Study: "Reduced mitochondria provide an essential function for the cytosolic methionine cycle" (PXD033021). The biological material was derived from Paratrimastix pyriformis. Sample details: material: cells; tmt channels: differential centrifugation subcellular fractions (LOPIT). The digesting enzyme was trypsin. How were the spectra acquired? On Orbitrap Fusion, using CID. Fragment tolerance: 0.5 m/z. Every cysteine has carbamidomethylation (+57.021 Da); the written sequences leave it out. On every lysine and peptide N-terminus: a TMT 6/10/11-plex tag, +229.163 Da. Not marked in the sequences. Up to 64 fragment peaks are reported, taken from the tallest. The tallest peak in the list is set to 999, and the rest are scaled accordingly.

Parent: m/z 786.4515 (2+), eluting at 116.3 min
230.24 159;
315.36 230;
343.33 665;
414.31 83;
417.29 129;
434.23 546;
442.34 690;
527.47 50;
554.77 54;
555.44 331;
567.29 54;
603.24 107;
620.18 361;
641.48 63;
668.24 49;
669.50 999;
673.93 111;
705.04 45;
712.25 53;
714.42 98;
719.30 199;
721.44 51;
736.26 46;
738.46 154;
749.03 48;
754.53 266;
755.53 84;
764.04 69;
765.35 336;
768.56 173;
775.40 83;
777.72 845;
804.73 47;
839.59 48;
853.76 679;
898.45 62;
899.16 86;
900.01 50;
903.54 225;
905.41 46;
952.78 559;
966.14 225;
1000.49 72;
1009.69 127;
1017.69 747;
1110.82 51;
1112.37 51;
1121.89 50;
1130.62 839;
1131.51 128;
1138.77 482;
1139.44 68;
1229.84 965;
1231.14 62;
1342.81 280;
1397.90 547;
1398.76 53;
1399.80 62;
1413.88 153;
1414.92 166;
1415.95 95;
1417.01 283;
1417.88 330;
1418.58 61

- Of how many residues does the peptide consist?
  13 residues long.

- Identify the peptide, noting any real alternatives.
  LVLNIAVGESGDR
Estimated confidence: secure

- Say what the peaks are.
  434.23 → y4
620.18 → y6 +GE
719.30 → y7 +V
903.54 → y9 +IA
1017.69 → y10 +N
1130.62 → y11 +L
1229.84 → y12 +V
343.33 → b1 +L
442.34 → b2 +V
555.44 → b3 +L
669.50 → b4 +N
853.76 → b6 +IA
952.78 → b7 +V
1009.69 → b8 +G
1138.77 → b9 +E
1397.90 → b12 +SGD
417.29 → y4-NH3
603.24 → y6-NH3
1000.49 → y10-NH3
315.36 → a1
414.31 → a2
527.47 → a3
641.48 → a4
754.53 → a5
1110.82 → a9
777.72 → prec-H2O²⁺
1131.51 → y11+i
1398.76 → b12+i

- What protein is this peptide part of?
  60S ribosomal protein L11 (PAPYR_9402, A0ABQ8UFL0), residues 60 to 72.

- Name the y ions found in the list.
  y4, y6, y7, y9, y10, y11 and y12.